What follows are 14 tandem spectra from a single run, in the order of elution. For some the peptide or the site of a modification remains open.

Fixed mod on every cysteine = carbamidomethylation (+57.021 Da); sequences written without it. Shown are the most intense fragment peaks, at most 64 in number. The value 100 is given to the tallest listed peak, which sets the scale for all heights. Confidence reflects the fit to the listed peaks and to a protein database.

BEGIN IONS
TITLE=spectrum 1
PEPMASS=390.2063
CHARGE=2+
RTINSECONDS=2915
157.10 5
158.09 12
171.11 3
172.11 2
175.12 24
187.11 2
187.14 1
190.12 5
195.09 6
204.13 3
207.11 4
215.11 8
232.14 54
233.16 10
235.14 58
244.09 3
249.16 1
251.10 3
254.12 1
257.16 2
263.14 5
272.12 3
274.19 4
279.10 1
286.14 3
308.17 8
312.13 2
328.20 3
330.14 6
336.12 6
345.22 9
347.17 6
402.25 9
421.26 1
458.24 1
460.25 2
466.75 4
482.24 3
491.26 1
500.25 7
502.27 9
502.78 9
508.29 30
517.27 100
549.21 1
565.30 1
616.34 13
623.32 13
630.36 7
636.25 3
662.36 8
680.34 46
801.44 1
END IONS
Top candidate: VGDYLGR
Certainty: confident
Monoisotopic mass: 778.3974 Da | Protein match: Type IV pilus inner membrane component PilP (pilP, G3XCX7) | Organism: Pseudomonas aeruginosa | Precursor neutral mass: 778.398 Da
Interpreted peaks: 157.10 -> b(2); 158.09 -> y(1)-17; 175.12 -> y(1); 215.11 -> y(2)-17; 232.14 -> y(2); 272.12 -> b(3); 328.20 -> y(3)-17; 336.12 -> GDY internal; 345.22 -> y(3); 491.26 -> y(4)-17; 508.29 -> y(4); 623.32 -> y(5); 680.34 -> y(6)
Probable co-eluting peptide: YVGLDGR, 2+, precursor 390.21. Ions: 263.14 -> b(2); 347.17 -> y(3); 460.25 -> y(4); 517.27 -> y(5); 616.34 -> y(6)

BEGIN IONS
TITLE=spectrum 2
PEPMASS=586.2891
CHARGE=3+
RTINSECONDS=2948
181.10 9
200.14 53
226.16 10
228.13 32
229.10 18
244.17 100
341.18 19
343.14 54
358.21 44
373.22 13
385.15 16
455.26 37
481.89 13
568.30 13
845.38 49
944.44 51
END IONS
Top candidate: no reliable match
Precursor neutral mass: 1755.845 Da

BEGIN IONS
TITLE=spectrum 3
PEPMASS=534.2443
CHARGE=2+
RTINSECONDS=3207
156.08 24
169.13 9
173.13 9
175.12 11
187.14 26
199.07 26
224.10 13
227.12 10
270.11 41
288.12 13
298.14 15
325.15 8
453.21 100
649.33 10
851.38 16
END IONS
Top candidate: no peptide assigned
Precursor neutral mass: 1066.474 Da

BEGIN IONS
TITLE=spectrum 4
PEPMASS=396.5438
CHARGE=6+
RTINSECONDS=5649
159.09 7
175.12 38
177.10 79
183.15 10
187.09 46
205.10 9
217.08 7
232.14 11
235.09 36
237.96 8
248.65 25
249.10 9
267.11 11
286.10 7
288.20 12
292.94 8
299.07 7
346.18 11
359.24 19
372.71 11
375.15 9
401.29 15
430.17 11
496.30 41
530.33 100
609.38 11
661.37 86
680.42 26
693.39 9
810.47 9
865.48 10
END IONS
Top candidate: no reliable match
Precursor neutral mass: 2373.219 Da

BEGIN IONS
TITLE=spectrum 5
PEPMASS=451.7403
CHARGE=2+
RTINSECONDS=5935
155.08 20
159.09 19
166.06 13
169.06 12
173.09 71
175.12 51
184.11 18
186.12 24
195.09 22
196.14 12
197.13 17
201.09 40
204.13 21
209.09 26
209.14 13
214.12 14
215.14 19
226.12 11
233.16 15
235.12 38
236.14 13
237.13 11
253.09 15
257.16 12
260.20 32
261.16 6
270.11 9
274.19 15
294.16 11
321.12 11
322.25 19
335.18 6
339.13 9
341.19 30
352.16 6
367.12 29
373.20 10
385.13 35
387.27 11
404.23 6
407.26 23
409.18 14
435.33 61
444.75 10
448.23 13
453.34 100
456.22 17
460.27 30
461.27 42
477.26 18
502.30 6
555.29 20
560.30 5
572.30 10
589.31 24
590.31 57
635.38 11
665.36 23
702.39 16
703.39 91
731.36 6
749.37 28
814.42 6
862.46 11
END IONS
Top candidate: AELEWVR
Certainty: leaning
Precursor neutral mass: 901.466 Da
Interpreted peaks: 159.09 -> imm. W; 173.09 -> a(2); 175.12 -> y(1); 201.09 -> b(2); 257.16 -> y(2)-17; 274.19 -> y(2); 460.27 -> y(3); 589.31 -> y(4); 702.39 -> y(5)

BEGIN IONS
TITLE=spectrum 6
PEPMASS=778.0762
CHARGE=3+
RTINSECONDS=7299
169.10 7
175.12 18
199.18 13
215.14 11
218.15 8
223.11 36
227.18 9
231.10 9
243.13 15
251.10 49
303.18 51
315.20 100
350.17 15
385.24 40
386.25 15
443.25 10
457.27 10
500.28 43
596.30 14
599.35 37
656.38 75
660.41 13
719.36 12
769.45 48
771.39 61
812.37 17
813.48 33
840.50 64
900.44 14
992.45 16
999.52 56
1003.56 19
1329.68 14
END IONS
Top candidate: no confident match
Precursor neutral mass: 2331.207 Da

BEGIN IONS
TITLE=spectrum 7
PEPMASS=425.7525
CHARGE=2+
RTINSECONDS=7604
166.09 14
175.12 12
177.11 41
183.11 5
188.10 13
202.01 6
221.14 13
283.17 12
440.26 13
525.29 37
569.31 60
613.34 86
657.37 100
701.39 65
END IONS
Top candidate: none found
Precursor neutral mass: 849.490 Da

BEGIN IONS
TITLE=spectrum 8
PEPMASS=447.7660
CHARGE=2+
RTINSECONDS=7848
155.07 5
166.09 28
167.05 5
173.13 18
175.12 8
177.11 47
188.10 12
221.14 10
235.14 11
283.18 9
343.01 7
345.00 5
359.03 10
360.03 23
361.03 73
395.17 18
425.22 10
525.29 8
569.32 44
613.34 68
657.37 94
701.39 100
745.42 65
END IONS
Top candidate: not identified
Precursor neutral mass: 893.517 Da

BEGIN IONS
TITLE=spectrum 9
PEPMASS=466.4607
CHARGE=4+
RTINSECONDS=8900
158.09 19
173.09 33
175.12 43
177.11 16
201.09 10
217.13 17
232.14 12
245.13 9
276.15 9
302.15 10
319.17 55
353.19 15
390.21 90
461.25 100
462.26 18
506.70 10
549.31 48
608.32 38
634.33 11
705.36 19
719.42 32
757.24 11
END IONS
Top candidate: none found
Precursor neutral mass: 1861.814 Da

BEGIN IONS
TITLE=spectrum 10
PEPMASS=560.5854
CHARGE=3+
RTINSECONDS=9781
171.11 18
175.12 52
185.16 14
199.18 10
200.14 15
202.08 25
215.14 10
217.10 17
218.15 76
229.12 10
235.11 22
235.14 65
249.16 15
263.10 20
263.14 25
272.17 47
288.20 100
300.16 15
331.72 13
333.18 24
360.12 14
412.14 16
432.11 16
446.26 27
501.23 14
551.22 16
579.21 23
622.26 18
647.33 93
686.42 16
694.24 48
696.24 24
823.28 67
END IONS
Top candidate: unassigned
Precursor neutral mass: 1678.734 Da

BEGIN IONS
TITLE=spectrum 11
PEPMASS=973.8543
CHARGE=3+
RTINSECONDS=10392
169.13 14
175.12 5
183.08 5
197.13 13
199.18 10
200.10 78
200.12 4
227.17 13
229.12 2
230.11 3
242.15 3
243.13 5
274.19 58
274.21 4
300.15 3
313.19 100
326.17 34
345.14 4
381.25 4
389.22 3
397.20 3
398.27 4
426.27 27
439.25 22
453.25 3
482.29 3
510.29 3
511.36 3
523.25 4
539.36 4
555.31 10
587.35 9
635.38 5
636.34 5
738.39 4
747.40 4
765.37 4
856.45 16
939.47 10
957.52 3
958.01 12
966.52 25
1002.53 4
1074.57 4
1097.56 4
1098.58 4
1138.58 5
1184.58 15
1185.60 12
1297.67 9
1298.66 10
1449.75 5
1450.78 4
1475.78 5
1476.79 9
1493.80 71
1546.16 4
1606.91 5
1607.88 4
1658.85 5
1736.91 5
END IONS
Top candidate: no peptide assigned
Precursor neutral mass: 2918.541 Da

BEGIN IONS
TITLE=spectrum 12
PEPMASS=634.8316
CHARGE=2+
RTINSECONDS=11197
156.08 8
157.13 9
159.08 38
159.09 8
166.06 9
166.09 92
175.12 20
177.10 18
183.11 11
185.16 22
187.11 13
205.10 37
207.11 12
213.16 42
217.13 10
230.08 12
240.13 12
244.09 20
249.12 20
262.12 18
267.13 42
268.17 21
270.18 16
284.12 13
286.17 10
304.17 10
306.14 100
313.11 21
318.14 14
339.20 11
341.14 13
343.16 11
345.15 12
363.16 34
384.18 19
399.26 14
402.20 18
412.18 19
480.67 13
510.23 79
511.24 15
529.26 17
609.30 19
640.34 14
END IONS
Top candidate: no peptide assigned
Precursor neutral mass: 1267.649 Da

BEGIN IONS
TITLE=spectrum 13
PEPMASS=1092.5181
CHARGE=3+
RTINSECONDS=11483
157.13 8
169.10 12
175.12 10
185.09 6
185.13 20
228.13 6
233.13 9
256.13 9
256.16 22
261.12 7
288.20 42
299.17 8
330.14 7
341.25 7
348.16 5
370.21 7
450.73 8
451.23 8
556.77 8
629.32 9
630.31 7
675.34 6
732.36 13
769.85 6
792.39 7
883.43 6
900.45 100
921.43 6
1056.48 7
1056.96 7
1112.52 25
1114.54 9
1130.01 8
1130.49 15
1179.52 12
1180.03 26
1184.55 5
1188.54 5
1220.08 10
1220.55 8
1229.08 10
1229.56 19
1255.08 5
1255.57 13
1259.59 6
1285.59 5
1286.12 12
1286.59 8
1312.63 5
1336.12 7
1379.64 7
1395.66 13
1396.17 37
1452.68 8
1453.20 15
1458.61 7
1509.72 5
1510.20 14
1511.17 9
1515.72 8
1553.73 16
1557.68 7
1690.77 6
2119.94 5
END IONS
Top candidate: unidentified
Precursor neutral mass: 3274.532 Da

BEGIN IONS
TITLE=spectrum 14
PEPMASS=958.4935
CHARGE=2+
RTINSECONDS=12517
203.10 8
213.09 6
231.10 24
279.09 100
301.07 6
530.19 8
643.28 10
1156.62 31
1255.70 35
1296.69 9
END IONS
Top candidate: unidentified
Precursor neutral mass: 1914.972 Da

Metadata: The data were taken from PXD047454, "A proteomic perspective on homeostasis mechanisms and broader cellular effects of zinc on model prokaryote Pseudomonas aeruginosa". Organism: Pseudomonas aeruginosa PAO1. Experimental condition: material: cells; medium: M9 minimal medium; time: 16 h (mid-log phase). Proteins were cut into peptides with trypsin. Recorded on Q Exactive.